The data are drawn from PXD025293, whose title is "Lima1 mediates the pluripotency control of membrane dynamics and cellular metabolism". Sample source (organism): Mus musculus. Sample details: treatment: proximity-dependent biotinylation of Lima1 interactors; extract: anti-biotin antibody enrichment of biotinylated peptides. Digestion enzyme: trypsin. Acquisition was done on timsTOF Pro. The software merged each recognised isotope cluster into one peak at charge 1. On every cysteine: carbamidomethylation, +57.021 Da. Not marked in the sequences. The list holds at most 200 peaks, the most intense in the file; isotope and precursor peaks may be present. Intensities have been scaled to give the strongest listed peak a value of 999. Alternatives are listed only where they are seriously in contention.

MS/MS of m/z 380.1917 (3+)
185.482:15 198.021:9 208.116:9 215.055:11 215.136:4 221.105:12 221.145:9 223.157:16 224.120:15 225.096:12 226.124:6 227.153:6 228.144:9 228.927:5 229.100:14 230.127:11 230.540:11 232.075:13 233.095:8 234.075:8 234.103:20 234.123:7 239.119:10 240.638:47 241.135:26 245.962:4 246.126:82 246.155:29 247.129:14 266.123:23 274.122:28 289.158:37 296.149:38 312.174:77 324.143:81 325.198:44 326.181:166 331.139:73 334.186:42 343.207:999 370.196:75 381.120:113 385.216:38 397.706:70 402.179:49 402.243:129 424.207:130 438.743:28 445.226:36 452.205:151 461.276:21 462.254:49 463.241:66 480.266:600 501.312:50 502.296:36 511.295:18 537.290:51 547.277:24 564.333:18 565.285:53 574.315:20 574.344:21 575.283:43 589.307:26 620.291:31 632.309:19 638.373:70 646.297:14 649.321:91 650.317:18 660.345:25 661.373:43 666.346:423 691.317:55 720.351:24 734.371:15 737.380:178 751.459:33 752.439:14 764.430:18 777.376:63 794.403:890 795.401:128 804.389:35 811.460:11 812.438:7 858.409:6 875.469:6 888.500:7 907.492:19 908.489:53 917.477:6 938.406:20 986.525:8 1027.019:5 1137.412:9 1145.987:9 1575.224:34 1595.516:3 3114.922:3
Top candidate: ACIGAWHPAR
Reliability: 0.99
Mods: only the fixed ones | Formula: C50H75N17O12S | Theoretical neutral mass: 1137.5502 Da | Intensity explained: 68% | Termini: one end was not made by the enzyme | Order taken from the database: A1-C2, A9-R10
Fragment ions:
| m/z | ion |
|---|---|
| 343.207 | y3 |
| 794.403 | y7 |
| 480.266 | y4 |
| 666.346 | y5 |
| 737.380 | y6 |
| 326.181 | y3-NH3 |
| 452.205 | int. GAWH |
| 795.401 | y7 M+1 |
| 649.321 | y5-NH3 |
| 246.126 | int. CI-CO |
| 324.143 | int. WH |
| 397.706 | y7^2 |
| 463.241 | y4-NH3 |
| 777.376 | y7-NH3 |
| 462.254 | y4-H2O |
| 402.179 | b4 |
| 240.638 | y4^2 |
| 325.198 | y3-H2O |
| 296.149 | int. WH-CO |
| 246.155 | y2 |
| 274.122 | int. CI |
| 720.351 | y6-NH3 |
| 907.492 | y8 |
| 247.129 | int. CI-CO M+1 |
| 232.075 | b2 |
| 228.144 | y2-H2O |